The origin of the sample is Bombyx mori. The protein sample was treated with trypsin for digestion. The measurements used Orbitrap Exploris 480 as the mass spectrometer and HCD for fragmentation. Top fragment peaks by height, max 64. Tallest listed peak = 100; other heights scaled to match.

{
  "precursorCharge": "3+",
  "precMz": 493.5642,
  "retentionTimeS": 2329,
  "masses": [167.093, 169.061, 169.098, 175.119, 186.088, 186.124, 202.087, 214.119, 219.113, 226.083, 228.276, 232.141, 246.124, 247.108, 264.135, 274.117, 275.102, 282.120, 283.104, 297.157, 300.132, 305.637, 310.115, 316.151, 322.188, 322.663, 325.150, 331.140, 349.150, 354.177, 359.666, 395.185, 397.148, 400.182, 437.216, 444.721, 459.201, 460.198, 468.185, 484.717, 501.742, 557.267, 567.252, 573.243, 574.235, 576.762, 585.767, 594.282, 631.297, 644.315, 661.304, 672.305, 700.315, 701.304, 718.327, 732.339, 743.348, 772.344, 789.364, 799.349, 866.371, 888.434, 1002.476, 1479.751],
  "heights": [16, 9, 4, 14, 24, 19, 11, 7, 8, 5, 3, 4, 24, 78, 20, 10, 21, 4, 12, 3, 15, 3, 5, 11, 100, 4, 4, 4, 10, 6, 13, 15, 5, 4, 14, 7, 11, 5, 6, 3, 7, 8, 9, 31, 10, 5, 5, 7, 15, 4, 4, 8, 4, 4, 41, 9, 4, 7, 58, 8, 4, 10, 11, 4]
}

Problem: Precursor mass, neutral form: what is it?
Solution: The calculation (m/z − 1.00728) × 3 returns 1477.671 Da.

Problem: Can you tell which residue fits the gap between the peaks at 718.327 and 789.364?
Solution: The spacing of 71.037 matches alanine (A), whose residue mass is 71.037.

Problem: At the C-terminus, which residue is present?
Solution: Arginine (R).

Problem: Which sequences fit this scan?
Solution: {"QYGQNVASH(cam)DFR": "90%"}

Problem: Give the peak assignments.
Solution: {"175.12": "y1", "322.19": "y2", "437.22": "y3", "219.11": "y3^2", "631.30": "y4", "316.15": "y4^2", "718.33": "y5", "359.67": "y5^2", "789.36": "y6", "395.19": "y6^2", "888.43": "y7", "444.72": "y7^2", "1002.48": "y8", "501.74": "y8^2", "594.28": "y10^2", "349.15": "b3", "700.32": "y5-H2O", "701.30": "y5-NH3", "772.34": "y6-NH3", "585.77": "y10-NH3^2", "274.12": "b2-H2O", "275.10": "b2-NH3", "331.14": "b3-H2O", "459.20": "b4-H2O", "573.24": "b5-H2O", "672.31": "b6-H2O", "743.35": "b7-H2O", "264.14": "a2", "186.09": "int. GQ", "186.12": "int. NV-CO", "214.12": "int. NV", "282.12": "int. SH(cam)", "300.13": "int. GQN", "310.12": "int. H(cam)D", "397.15": "int. SH(cam)D", "468.19": "int. ASH(cam)D"}

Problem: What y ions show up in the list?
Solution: y1, y2, y3, y4, y5, y6, y7, y8 and y10.

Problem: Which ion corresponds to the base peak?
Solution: Peak m/z 322.188 -> y2: the last 2 residues (FR), charge 1+.

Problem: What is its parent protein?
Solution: Egg-specific protein (693022, Q17219), residues 453 to 464.

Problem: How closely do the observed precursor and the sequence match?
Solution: By calculation the m/z is 493.5639, which means an error of +0.6 ppm.